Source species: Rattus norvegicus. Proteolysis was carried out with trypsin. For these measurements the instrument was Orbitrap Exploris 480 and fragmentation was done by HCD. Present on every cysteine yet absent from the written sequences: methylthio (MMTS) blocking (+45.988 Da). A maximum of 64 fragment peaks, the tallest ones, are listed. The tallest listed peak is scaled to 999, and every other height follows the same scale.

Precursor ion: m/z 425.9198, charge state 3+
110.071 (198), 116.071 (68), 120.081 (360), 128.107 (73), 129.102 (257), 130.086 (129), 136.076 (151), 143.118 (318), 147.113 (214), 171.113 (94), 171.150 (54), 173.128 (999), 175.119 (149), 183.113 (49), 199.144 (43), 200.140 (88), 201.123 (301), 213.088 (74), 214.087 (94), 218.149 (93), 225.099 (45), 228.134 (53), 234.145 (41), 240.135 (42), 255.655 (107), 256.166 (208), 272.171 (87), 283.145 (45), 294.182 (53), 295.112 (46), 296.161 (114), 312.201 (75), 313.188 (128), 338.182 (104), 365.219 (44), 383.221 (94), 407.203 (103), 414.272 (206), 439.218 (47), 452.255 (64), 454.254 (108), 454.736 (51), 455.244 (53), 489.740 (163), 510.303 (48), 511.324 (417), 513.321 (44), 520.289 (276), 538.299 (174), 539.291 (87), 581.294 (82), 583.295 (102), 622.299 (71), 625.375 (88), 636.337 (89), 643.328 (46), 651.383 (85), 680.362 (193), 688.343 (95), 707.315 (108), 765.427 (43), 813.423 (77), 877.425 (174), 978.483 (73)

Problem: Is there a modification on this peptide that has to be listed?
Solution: No, there is none to report.

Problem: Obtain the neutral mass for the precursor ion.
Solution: 1274.738 Da, the result of (m/z minus 1.00728) times 3.

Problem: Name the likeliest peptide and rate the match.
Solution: SLHSIINPPVAK
ID confidence: confident

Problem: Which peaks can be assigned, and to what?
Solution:
y1: 147.11
y2: 218.15
y4: 414.27
y5: 511.32
y5^2: 256.17
y6^2: 313.19
b2: 201.12
b3: 338.18
b5: 538.30
b6: 651.38
b7: 765.43
b7^2: 383.22
y1-H2O: 129.10
y1-NH3: 130.09
y2-H2O: 200.14
b2-H2O: 183.11
b4-H2O: 407.20
b5-H2O: 520.29
a2: 173.13
a5: 510.30
int(VA-CO): 143.12
int(VA): 171.11
int(HS): 225.10
int(IN): 228.13
int(PPV): 294.18
int(PPVA): 365.22
Imm-H: 110.07

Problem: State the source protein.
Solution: Ribosome-releasing factor 2, mitochondrial (Gfm2, Q5BJP6), residues 58 to 69.

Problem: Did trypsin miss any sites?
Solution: Zero missed sites.

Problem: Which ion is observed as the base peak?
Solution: That peak, m/z 173.128, is a2: the first 2 residues (SL), charge 1+, minus CO.